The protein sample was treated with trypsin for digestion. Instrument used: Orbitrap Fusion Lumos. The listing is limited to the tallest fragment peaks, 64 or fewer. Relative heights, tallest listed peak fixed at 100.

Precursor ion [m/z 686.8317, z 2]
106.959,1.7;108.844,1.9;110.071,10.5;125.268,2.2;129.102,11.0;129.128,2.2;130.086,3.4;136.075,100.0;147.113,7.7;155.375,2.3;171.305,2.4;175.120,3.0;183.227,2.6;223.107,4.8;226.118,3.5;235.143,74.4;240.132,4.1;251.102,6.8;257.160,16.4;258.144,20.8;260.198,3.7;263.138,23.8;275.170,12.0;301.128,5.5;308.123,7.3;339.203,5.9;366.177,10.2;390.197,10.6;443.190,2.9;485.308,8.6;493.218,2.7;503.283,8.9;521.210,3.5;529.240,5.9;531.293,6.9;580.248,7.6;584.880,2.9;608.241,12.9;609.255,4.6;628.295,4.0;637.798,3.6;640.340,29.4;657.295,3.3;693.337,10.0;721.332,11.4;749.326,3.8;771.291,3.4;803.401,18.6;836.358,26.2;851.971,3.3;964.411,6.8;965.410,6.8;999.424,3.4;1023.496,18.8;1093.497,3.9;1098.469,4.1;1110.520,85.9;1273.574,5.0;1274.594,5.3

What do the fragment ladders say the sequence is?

From precursor m/z 686.8317 and charge 2+, the neutral mass comes to 1371.649 Da.

Starting from water plus a proton (19.018), the y series reads from the C-terminus:
y1 147.113: +128.095 = K
y2 275.170: +128.057 = Q
y3 390.197: +115.027 = D
y4 503.283: +113.086 = L/I
y5 640.340: +137.057 = H
y6 803.401: +163.061 = Y
y8 1023.496: +220.095 = a gap that may be G + Y (this step gives no order)
y9 1110.520: +87.024 = S
y10 1273.574: +163.054 = Y
Intact peptide (MH+) less the final y ion: 99.08 = V

From these steps alone: VYS(220.095 Da)YHLDQK. Any L could be I.

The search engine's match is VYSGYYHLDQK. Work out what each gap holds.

The gap of 220.095 is GY, calculated 220.085.
Calculated mass 1371.646 Da; observed 1371.649 Da.

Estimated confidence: near certain, 99%
Fragment matches:
147.113: y1 +K
275.170: y2 +Q
390.197: y3 +D
503.283: y4 +L
640.340: y5 +H
803.401: y6 +Y
1023.496: y8 +GY
1110.520: y9 +S
1273.574: y10 +Y
263.138: b2 +VY
129.102: y1-H2O
130.086: y1-NH3
257.160: y2-H2O
258.144: y2-NH3
1093.497: y9-NH3
628.295: y10-H2O++
235.143: a2
223.107: internal YS-CO
251.102: internal YS
301.128: internal YH
308.123: internal YSG
366.177: internal HLD
521.210: internal GYYH
529.240: internal YHLD
110.071: immonium H
136.075: immonium Y